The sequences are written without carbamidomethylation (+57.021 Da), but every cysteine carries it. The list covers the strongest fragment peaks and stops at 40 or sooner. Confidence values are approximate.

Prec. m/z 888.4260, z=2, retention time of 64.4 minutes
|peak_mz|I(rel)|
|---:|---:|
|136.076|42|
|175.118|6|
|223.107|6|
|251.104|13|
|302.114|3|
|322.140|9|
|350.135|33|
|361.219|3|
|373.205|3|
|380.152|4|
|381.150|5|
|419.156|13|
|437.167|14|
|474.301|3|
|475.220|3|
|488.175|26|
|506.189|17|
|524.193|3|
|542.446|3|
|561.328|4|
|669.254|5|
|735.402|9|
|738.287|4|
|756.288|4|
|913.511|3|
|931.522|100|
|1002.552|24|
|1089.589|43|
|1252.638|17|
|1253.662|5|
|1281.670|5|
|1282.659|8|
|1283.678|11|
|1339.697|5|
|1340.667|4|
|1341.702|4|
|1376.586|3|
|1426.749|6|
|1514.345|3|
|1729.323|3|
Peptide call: (+27.99)-SAYSSYSAPVSSSLSVR (prob. 0.80); or something unlisted (prob. 0.20)
Measured neutral mass: 1774.837 Da
Annotated peaks: imm. Y at 136.076; y1 at 175.118; internal YS-CO at 223.107; internal YS at 251.104; a3 at 322.140; b3 at 350.135; y3 at 361.219; b4-H2O at 419.156; b4 at 437.167; y4 at 474.301; b5-H2O at 506.189; b5 at 524.193; y5 at 561.328; b6-H2O at 669.254; y7 at 735.402; b7-H2O at 756.288; y9-H2O at 913.511; y9 at 931.522; y10 at 1002.552; y11 at 1089.589; y12 at 1252.638; y13 at 1339.697

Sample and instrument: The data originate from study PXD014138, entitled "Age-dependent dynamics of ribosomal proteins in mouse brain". Source organism: Mus musculus. Experimental condition: strain: CD-1 IGS. enzyme=trypsin. For these measurements the instrument was Orbitrap Fusion.